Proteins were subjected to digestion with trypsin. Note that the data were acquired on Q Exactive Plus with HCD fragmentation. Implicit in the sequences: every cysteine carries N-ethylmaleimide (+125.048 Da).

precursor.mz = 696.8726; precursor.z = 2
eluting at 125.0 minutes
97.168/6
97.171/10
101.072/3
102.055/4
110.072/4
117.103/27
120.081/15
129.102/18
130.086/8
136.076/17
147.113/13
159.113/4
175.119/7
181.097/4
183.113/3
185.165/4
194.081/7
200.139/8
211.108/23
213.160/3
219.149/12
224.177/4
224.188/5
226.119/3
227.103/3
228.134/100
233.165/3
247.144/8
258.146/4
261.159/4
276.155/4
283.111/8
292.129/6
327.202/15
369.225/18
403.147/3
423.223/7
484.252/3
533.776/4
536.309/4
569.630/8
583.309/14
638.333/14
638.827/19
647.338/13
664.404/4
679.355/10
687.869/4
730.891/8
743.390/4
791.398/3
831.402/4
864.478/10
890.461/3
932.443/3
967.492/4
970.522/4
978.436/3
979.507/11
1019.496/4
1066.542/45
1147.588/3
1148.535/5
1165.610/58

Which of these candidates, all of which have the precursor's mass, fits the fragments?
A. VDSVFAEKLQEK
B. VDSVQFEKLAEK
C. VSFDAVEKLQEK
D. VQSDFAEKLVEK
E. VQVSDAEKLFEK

E, which is VQVSDAEKLFEK.

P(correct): 0.99
Fragment annotation:
147.113,y1
276.155,y2
423.223,y3
536.309,y4
664.404,y5
864.478,y7
979.507,y8
1066.542,y9
533.776,y9^2+
1165.610,y10
583.309,y10^2+
647.338,y11^2+
228.134,b2
327.202,b3
970.522,b9
129.102,y1-H2O
130.086,y1-NH3
258.146,y2-H2O
1147.588,y10-H2O
638.333,y11-H2O^2+
638.827,y11-NH3^2+
211.108,b2-NH3
200.139,a2
687.869,precursor-H2O^2+
233.165,LF-CO internal
261.159,LF internal
403.147,SDAE internal
101.072,immonium Q
102.055,immonium E
120.081,immonium F
Probable second peptide in the scan: FVGLM(ox)SM(ox)IDPPR (2+, m/z 697.84): y1 175.119, b2 247.144, y3 369.225, y4 484.252, y7 831.402, y8 978.436